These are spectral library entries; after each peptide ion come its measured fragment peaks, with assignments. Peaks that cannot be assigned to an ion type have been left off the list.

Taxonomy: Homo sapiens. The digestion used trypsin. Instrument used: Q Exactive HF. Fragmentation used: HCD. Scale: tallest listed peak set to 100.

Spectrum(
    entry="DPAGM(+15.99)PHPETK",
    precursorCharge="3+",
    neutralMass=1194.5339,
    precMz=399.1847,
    ms2=[(102.056, 21.0, "immonium E"), (110.072, 48.0, "immonium H"), (129.103, 78.4, "y1-H2O"), (130.087, 41.0, "y1-NH3"), (147.113, 61.8, "y1"), (185.093, 100.0, "a2"), (195.077, 11.6, "b2-H2O"), (213.088, 28.9, "b2"), (248.162, 28.9, "y2"), (256.130, 23.7, "a3"), (354.689, 22.2, "y6²⁺"), (360.844, 12.7, "y10³⁺"), (460.238, 15.2, "y9-CH4SO²⁺"), (474.258, 49.5, "y4"), (492.235, 11.8, "y9²⁺"), (708.371, 26.0, "y6")]
)
Posterior probability: 90%

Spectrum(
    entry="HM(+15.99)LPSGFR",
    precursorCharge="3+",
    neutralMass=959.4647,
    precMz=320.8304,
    ms2=[(110.072, 100.0, "immonium H"), (112.088, 8.1, "immonium R-NH3"), (120.081, 47.0, "immonium F"), (158.093, 20.8, "y1-NH3"), (175.120, 48.2, "y1"), (221.104, 31.6, "b2-CH4SO"), (285.102, 67.3, "b2"), (305.163, 6.9, "y2-NH3"), (334.188, 52.1, "b3-CH4SO"), (379.210, 46.4, "y3"), (398.187, 58.1, "b3"), (448.232, 7.8, "y4-H2O"), (466.243, 66.7, "y4"), (545.280, 13.1, "y5-H2O"), (563.295, 8.0, "y5")]
)
Posterior probability: 99%

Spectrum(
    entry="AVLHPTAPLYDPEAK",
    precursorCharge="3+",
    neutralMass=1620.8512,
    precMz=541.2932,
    ms2=[(102.056, 8.4, "immonium E"), (110.072, 41.7, "immonium H"), (129.103, 20.6, "y1-H2O"), (130.087, 10.0, "y1-NH3"), (136.076, 100.0, "immonium Y"), (143.119, 14.1, "a2"), (147.113, 16.4, "y1"), (171.114, 7.3, "b2"), (200.141, 5.8, "y2-H2O"), (201.124, 28.2, "y2-NH3"), (218.151, 24.8, "y2"), (298.141, 14.2, "int PEA"), (421.258, 17.8, "b4"), (444.247, 70.5, "y4"), (466.741, 5.3, "y8²⁺"), (559.274, 11.2, "y5"), (672.390, 10.8, "b7-H2O"), (690.397, 51.5, "b7"), (722.337, 28.8, "y6"), (835.426, 10.2, "y7"), (900.535, 8.7, "b9"), (932.475, 5.8, "y8")]
)
Posterior probability: 99%